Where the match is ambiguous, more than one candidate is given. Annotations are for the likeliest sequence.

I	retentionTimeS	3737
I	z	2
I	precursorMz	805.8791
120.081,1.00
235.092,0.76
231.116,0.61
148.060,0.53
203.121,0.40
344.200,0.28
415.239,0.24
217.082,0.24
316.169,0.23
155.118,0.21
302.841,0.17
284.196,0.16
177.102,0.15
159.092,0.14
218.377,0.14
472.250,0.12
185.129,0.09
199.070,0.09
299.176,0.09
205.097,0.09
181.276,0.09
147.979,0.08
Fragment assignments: 148.060 (y1); 235.092 (y2); 231.116 (b2); 344.200 (b3); 415.239 (b4); 217.082 (y2-H2O); 203.121 (a2); 177.102 (int GF-CO); 185.129 (int IA); 205.097 (int GF); 316.169 (int MIA); 120.081 (imm(F)); 159.092 (imm(W))
Peptide call: VMIAIGGWGDTAGFSE
How sure: strong
Other contenders: nothing close
Error: -0.6 ppm
Bond coverage: 5 of 15
Termini: one end was not made by the enzyme
Order taken from the database: V1-M2, I5-F14

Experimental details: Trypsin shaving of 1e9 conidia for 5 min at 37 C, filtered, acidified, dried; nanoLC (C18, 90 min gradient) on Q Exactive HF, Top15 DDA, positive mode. Proteins were proteolysed with trypsin. Acquisition instrument: Q Exactive HF.